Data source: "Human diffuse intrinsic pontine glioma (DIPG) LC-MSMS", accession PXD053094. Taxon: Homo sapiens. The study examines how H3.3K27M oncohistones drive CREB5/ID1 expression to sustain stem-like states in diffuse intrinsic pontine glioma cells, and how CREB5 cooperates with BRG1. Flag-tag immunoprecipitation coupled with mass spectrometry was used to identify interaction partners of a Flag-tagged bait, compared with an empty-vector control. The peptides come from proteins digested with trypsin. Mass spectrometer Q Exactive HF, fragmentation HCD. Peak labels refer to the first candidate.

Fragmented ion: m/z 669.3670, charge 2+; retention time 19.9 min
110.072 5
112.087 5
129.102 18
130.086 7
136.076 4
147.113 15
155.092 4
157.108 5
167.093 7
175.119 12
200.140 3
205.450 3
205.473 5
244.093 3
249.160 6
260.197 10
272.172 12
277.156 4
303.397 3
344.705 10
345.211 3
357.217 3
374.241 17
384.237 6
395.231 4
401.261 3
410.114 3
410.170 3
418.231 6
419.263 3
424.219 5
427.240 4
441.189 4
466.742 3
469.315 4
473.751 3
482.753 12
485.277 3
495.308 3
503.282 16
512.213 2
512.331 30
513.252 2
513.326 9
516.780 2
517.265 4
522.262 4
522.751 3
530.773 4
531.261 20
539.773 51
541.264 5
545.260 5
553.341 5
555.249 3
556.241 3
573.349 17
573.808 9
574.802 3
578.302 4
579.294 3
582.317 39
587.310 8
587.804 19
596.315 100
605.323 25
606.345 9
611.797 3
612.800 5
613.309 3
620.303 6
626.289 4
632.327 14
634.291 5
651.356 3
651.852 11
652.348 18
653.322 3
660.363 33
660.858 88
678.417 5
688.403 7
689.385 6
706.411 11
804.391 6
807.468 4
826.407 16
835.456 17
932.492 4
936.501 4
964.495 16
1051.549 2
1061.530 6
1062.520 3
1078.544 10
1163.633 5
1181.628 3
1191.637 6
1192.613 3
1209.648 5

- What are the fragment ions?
  147.113 (y1), 260.197 (y2), 374.241 (y3), 503.282 (y4), 632.327 (y5), 826.407 (y6), 1181.628 (y9), 384.237 (b3), 512.331 (b4), 706.411 (b5), 835.456 (b6), 418.231 (b6++), 964.495 (b7), 482.753 (b7++), 1078.544 (b8), 539.773 (b8++), 1191.637 (b9), 596.315 (b9++), 129.102 (y1-H2O), 130.086 (y1-NH3), 357.217 (y3-NH3), 485.277 (y4-H2O), 936.501 (y7-H2O), 582.317 (y9-H2O++), 495.308 (b4-NH3), 688.403 (b5-H2O), 689.385 (b5-NH3), 344.705 (b5-H2O++), 473.751 (b7-H2O++), 530.773 (b8-H2O++), 531.261 (b8-NH3++), 587.310 (b9-H2O++), 587.804 (b9-NH3++), 678.417 (a5), 1163.633 (a9), 660.363 (prec-H2O++), 660.858 (prec-NH3++), 244.093 (internal-EN), 110.072 (Imm-H), 112.087 (Imm-R-NH3)

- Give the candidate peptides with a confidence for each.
  RLNKH[Carbamidomethyl]EENLK (0.90)

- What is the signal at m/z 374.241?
  Identity of m/z 374.241: y3 - the last 3 residues (NLK), charge 1+.

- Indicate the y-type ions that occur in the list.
  y1, y2, y3, y4, y5, y6 and y9.

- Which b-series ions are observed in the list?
  b3, b4, b5, b6, b7, b8 and b9.